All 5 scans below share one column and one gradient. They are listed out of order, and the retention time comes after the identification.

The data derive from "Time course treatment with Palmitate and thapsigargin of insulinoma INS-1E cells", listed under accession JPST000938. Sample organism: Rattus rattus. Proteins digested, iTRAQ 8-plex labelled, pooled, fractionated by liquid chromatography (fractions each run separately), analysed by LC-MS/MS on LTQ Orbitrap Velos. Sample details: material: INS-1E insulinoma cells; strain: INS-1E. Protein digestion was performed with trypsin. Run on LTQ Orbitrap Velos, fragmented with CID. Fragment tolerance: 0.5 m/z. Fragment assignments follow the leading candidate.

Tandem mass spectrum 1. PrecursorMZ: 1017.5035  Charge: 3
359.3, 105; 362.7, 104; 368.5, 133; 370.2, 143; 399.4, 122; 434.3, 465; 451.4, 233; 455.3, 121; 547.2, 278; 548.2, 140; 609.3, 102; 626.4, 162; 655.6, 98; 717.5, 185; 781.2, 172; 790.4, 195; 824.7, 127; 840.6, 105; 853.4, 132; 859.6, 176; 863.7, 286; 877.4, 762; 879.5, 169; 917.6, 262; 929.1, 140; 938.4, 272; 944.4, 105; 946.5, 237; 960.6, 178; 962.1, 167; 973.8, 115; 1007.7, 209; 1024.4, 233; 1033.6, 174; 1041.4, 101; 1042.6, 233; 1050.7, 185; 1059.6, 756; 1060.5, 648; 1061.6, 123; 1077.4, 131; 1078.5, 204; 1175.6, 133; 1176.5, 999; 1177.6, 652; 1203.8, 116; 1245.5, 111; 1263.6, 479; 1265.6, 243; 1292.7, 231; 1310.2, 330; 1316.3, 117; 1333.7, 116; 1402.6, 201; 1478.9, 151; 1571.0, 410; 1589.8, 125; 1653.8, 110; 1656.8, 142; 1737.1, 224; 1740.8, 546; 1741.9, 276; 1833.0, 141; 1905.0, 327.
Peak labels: 451.4 -> y(1) +K[+304.2054] | 863.7 -> y(5) | 960.6 -> y(6) +P | 938.4 -> y(15)^2+ | 434.3 -> b(3) +[+42.0106]-M[+15.9949]ED | 547.2 -> b(4) +I | 790.4 -> b(6) +DQ | 877.4 -> b(7) +S | 1077.4 -> b(9) +SL | 1176.5 -> b(10) +V | 1263.6 -> b(11) +S | 1653.8 -> b(15) | 1740.8 -> b(16) +S | 929.1 -> y(15)-18^2+ | 946.5 -> b(8)-18 | 1059.6 -> b(9)-18 | 1245.5 -> b(11)-18 | 1060.5 -> b(9)-18 isotope | 1177.6 -> b(10) isotope | 1741.9 -> b(16) isotope
Match: [+42.0106]-M[+15.9949]EDIDQSSLVSSSTDSPPRPPPAFK[+304.2054] - 0.99
Retention time: 64.3 min

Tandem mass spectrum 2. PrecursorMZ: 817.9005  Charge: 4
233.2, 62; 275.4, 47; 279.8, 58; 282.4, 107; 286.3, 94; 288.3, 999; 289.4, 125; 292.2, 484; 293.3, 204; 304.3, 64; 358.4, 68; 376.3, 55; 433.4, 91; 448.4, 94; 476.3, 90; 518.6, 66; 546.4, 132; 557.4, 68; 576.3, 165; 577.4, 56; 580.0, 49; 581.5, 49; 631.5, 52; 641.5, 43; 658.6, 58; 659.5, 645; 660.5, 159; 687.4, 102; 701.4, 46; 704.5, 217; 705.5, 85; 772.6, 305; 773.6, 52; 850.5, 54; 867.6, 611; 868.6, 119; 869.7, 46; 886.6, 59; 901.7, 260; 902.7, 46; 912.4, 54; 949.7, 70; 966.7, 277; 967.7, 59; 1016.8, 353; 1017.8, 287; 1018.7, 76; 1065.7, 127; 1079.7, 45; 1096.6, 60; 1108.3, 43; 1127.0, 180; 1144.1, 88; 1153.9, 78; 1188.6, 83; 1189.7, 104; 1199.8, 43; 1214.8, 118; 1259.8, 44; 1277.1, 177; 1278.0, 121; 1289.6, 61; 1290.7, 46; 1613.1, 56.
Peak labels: 288.3 -> y(2) +LR | 448.4 -> y(3) +C[+57.0215] | 576.3 -> y(4) +Q | 704.5 -> y(5) +Q | 867.6 -> y(6) +Y | 966.7 -> y(7) +V | 1065.7 -> y(8) +V | 1127.0 -> y(18)^2+ | 433.4 -> b(1) +[+304.2054]-Q | 546.4 -> b(2) +L | 659.5 -> b(3) +I | 901.7 -> b(5) +IE | 1016.8 -> b(6) +D | 687.4 -> y(5)-17 | 850.5 -> y(6)-17 | 949.7 -> y(7)-17 | 641.5 -> b(3)-18 | 1259.8 -> b(8)-17 | 518.6 -> a(2) | 772.6 -> b(4) or y(12)^2+ | 577.4 -> y(4) isotope | 660.5 -> b(3) isotope | 705.5 -> y(5) isotope | 868.6 -> y(6) isotope | 902.7 -> b(5) isotope | 967.7 -> y(7) isotope | 1017.8 -> b(6) isotope
Match: [+304.2054]-QLIIEDPYYGNDSDFEVVYQQC[+57.0215]LR - 0.99
Retention time: 79.5 min

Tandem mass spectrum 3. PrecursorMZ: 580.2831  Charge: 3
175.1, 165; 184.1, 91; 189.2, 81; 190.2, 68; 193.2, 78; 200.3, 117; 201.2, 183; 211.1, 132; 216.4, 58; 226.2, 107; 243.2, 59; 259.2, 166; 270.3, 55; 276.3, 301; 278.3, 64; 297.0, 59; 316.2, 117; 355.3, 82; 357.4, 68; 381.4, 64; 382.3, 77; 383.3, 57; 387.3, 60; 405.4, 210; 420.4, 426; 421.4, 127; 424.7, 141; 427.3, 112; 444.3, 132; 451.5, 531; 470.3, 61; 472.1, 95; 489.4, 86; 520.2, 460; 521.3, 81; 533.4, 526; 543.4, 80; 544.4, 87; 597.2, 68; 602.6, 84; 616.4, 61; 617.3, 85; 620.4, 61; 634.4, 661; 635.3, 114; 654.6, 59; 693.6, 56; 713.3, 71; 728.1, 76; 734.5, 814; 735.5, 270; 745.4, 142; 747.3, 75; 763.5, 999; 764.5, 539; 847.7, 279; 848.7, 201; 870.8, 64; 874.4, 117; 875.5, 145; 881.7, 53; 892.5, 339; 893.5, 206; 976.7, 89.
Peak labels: 175.1 -> y(1) +R | 276.3 -> y(2) +T | 405.4 -> y(3) +E | 520.2 -> y(4) +D | 634.4 -> y(5) +N | 763.5 -> y(6) +E | 382.3 -> y(6)^2+ | 892.5 -> y(7) +E | 420.4 -> b(1) +[+304.2054]-D | 533.4 -> b(2) +I | 620.4 -> b(3) +S | 734.5 -> b(4) +N | 847.7 -> b(5) +L | 976.7 -> b(6) +E | 259.2 -> y(2)-17 | 387.3 -> y(3)-18 | 616.4 -> y(5)-18 | 745.4 -> y(6)-18 | 875.5 -> y(7)-17 | 544.4 -> b(7)-18^2+ | 421.4 -> b(1) isotope | 521.3 -> y(4) isotope | 635.3 -> y(5) isotope | 735.5 -> b(4) isotope | 764.5 -> y(6) isotope | 893.5 -> y(7) isotope
Match: [+304.2054]-DISNLEENDETR - 0.99
Retention time: 46.8 min

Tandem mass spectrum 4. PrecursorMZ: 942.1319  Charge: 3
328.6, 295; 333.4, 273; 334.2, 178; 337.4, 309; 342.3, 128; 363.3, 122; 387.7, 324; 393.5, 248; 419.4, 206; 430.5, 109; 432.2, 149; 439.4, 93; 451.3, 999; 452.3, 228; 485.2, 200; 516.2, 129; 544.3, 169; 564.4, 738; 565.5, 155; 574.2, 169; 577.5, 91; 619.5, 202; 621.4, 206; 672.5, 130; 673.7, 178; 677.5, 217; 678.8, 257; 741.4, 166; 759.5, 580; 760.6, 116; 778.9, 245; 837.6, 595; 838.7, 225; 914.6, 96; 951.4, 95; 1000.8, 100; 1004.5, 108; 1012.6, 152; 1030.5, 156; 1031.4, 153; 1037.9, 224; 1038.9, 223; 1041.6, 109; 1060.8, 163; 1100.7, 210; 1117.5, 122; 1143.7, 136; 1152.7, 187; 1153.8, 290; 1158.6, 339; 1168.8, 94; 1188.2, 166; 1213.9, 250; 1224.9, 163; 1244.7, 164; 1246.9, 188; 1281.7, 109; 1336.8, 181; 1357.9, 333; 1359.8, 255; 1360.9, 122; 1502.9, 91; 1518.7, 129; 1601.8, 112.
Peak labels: 451.3 -> y(1) +K[+304.2054] | 564.4 -> y(2) +L | 677.5 -> y(3) +I | 837.6 -> y(4) +C[+57.0215] | 419.4 -> y(4)^2+ | 1037.9 -> y(6) +LS | 1152.7 -> y(7) +D | 672.5 -> b(3) +[+304.2054]-M[+15.9949]YG | 759.5 -> b(4) +S | 1100.7 -> b(7) +PED | 1244.7 -> b(9) +GS | 1357.9 -> b(10) +I | 1601.8 -> b(12) +DE | 951.4 -> b(15)^2+ +ADL | 741.4 -> b(4)-18 | 565.5 -> y(2) isotope | 760.6 -> b(4) isotope | 838.7 -> y(4) isotope
Match: [+304.2054]-M[+15.9949]YGSPEDGSIDEADLSC[+57.0215]ILK[+304.2054] - 0.99
Retention time: 71.9 min

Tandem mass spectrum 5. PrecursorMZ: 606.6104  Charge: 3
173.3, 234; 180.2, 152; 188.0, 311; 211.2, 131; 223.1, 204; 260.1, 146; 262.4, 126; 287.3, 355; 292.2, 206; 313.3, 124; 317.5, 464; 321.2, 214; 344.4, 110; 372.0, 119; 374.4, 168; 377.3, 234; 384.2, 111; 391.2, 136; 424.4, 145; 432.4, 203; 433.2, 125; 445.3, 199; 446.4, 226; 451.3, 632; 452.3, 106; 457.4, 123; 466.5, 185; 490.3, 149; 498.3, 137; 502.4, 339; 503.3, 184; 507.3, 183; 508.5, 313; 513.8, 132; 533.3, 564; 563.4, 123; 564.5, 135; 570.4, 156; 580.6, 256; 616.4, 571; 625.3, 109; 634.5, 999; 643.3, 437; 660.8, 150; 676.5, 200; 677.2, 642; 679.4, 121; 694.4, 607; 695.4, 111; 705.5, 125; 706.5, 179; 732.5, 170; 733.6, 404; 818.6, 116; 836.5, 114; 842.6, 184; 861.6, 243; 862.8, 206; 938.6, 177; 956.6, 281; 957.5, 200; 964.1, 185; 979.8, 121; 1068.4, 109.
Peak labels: 451.3 -> y(3) +M[+15.9949]ER | 694.4 -> y(5) +NE | 956.6 -> y(7) +DM[+15.9949] | 643.3 -> y(10)^2+ +TVE | 533.3 -> b(2) +[+304.2054]-DI | 634.5 -> b(3) +T | 733.6 -> b(4) +V | 616.4 -> b(3)-18 | 452.3 -> y(3) isotope | 695.4 -> y(5) isotope | 957.5 -> y(7) isotope
Match: [+304.2054]-DITVEDM[+15.9949]NEM[+15.9949]ER - 0.95
Retention time: 38.5 min